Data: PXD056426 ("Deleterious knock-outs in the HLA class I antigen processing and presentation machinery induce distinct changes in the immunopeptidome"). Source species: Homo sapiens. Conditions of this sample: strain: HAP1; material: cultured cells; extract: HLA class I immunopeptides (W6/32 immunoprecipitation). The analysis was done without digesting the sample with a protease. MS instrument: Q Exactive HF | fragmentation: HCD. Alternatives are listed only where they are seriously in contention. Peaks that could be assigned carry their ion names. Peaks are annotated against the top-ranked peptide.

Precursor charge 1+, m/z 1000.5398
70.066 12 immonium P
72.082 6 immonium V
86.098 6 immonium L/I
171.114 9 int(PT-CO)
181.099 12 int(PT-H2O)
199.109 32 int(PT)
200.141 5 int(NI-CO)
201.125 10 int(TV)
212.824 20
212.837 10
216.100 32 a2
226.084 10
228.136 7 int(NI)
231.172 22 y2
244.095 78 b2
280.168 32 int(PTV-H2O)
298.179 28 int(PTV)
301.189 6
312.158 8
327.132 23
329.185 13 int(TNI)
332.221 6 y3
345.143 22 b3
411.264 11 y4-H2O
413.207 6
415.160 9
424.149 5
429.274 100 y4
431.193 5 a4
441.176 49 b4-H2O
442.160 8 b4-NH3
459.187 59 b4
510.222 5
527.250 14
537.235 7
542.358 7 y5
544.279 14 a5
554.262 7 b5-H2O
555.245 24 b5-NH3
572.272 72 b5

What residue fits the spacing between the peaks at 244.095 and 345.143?
A difference of 101.048 is observed; it matches threonine (T), residue mass 101.048.

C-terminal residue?
That is leucine or isoleucine (L/I).

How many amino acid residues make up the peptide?
9 residues.

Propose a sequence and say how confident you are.
NETNIPTVL - 99%

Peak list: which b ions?
b2, b3, b4 and b5.

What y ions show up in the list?
y2, y3, y4 and y5.